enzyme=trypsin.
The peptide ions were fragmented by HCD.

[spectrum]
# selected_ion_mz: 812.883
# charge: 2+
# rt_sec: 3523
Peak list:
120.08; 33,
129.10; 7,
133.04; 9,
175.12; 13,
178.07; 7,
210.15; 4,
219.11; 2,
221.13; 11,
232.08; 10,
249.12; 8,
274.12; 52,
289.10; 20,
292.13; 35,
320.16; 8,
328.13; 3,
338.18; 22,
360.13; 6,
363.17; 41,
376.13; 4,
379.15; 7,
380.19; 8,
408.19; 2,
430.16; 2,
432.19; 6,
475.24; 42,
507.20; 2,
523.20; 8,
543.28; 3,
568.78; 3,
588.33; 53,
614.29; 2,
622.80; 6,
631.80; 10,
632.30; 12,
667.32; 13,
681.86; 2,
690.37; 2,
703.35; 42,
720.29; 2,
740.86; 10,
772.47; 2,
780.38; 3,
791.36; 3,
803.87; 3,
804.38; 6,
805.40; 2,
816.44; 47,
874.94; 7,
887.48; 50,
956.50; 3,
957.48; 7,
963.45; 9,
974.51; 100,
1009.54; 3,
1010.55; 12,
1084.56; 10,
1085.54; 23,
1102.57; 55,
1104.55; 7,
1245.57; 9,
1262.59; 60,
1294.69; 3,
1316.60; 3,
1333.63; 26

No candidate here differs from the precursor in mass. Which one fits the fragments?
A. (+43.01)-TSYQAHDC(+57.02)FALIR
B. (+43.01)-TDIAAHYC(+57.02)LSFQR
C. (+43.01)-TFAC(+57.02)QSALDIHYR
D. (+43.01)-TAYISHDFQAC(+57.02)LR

Answer: C ((+43.01)-TFAC(+57.02)QSALDIHYR).

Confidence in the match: 0.99
Assignments: 120.08 imm F | 133.04 imm C(cam) | 175.12 y(1) | 219.11 FA internal | 232.08 AC(+57.02) internal | 274.12 b(2)-H2O | 289.10 C(+57.02)Q internal | 292.13 b(2) | 338.18 y(2) | 363.17 b(3) | 376.13 C(+57.02)QS internal | 379.15 FAC(+57.02) internal | 475.24 y(3) | 507.20 FAC(+57.02)Q internal | 523.20 b(4) | 543.28 y(9)-NH3++ | 588.33 y(4) | 622.80 y(10)-H2O++ | 631.80 y(10)++ | 632.30 y(10)++ M+1 | 667.32 y(11)++ | 703.35 y(5) | 740.86 y(12)++ | 816.44 y(6) | 887.48 y(7) | 956.50 y(8)-H2O | 957.48 y(8)-NH3 | 974.51 y(8) | 1084.56 y(9)-H2O | 1085.54 y(9)-NH3 | 1102.57 y(9) | 1245.57 y(10)-NH3 | 1262.59 y(10) | 1316.60 y(11)-NH3 | 1333.63 y(11)